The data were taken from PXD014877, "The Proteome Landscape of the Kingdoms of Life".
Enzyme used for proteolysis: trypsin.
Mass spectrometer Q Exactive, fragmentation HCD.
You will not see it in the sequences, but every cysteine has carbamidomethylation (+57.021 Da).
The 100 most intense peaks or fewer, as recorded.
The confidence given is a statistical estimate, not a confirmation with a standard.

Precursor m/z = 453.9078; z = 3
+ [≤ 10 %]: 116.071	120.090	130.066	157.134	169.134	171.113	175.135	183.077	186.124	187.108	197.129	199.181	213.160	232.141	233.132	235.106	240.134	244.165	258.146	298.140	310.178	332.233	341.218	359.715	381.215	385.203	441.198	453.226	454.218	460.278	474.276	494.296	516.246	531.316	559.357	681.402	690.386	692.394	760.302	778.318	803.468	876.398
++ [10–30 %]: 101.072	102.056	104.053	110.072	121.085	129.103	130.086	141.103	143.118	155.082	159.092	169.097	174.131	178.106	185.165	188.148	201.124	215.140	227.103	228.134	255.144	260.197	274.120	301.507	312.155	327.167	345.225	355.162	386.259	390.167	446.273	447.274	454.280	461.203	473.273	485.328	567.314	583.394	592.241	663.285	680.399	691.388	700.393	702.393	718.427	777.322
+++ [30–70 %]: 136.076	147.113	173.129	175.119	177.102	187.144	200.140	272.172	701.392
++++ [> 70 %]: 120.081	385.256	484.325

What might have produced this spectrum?
APEYMANVVLPR
Chance of being right: 0.99
Close rivals: none in contention

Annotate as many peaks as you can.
{"175.119": "y1", "272.172": "y2", "385.256": "y3", "484.325": "y4", "583.394": "y5", "169.097": "b2", "298.140": "b3", "461.203": "b4", "592.241": "b5", "663.285": "b6", "777.322": "b7", "876.398": "b8", "255.144": "y2-NH3", "760.302": "b7-NH3", "141.103": "a2", "390.167": "int. PEY", "102.056": "Imm-E", "104.053": "Imm-M", "136.076": "Imm-Y", "386.259": "y3 isotope", "485.328": "y4 isotope"}

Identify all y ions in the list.
y1, y2, y3, y4 and y5.

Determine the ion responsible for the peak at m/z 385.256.
m/z 385.256 is y3: the last 3 residues (LPR), charge 1+.

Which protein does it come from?
Tubulin-specific chaperone D (TBCD, Q5ZI87, Gallus gallus), residues 597 to 608.

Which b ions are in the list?
b2, b3, b4, b5, b6, b7 and b8.